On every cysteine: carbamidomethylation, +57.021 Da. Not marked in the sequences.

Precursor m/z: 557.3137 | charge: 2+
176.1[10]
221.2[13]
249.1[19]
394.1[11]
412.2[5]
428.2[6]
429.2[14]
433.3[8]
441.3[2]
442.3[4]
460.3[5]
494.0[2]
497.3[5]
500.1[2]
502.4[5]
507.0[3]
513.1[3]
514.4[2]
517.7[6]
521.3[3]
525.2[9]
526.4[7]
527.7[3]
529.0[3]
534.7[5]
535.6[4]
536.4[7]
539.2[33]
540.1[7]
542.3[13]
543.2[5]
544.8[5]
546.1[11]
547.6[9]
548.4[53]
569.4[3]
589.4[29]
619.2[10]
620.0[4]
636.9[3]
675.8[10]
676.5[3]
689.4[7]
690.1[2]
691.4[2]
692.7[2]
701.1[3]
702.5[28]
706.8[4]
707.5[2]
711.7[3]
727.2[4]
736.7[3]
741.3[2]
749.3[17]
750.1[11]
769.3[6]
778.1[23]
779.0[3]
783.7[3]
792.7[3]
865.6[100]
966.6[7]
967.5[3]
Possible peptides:
1. FTYLSEILK (firm, 99%)
PTMs: none
Precursor mass error: +1.0 ppm
Explained intensity: 49%
Bond coverage: 7 of 8
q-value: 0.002
Protein match: Melibiose/raffinose/stachyose-binding protein MelE (melE, O34335)
Protein's organism: Bacillus subtilis
Order not fixed by the main ion series: none
Fragment ions:
| m/z | ion |
|---|---|
| 221.2 | a2 |
| 249.1 | b2 |
| 394.1 | b3-H2O |
| 412.2 | b3 |
| 433.3 | y7²⁺ |
| 497.3 | a4 |
| 502.4 | y4 |
| 525.2 | b4 |
| 548.4 | p-H2O²⁺ |
| 589.4 | y5 |
| 702.5 | y6 |
| 741.3 | b6 |
| 865.6 | y7 |
| 966.6 | y8 |
| 967.5 | b8 |

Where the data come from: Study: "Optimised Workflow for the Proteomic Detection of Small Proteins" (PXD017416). The sample material stems from Bacillus subtilis subsp. subtilis str. 168. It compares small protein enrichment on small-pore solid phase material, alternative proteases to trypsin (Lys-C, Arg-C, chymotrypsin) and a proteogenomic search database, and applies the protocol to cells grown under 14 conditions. Digestion was done with trypsin. Acquired with CID fragmentation. Fragment tolerance: 0.5 m/z.